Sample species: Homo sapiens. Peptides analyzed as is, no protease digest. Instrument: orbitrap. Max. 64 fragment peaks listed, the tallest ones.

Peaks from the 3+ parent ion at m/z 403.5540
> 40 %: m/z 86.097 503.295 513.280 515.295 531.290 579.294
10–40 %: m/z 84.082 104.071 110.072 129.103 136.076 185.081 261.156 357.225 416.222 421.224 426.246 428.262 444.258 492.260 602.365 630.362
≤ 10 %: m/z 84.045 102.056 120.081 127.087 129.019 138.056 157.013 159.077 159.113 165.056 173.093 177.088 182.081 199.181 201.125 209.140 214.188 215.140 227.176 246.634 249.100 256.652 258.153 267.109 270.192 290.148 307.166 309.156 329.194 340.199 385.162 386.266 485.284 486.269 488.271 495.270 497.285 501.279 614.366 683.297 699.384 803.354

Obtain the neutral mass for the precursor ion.
1207.640 Da, the result of (m/z minus 1.00728) times 3.

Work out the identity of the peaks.
86.097 is immonium L/I; 127.087 is b2-NH3 2+; 159.077 is internal SA; 201.125 is internal LS; 246.634 is y4 2+; 258.153 is y5-CH4SO 2+; 270.192 is b2; 290.148 is y5 2+; 340.199 is b3-NH3; 357.225 is b3; 421.224 is y3; 426.246 is b4-H2O; 428.262 is y4-CH4SO; 444.258 is b4; 492.260 is y4; 503.295 is a5; 513.280 is b5-H2O; 515.295 is y5-CH4SO; 531.290 is b5; 579.294 is y5; 602.365 is a6; 614.366 is y6-CH4SO; 630.362 is b6; 699.384 is b7-H2O

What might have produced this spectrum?
RLSSSVSAM[Oxidation]RV
Reliability: 99%
Close rivals: none

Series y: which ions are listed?
y3, y4 and y5.

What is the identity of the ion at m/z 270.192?
That's b2 at m/z 270.192, in other words the first 2 residues (RL), charge 1+.

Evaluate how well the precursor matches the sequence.
The m/z calculates to 403.5520, so the error is +4.8 ppm.

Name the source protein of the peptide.
CLIP-associating protein 2 (CLASP2, O75122), residues 581 to 591.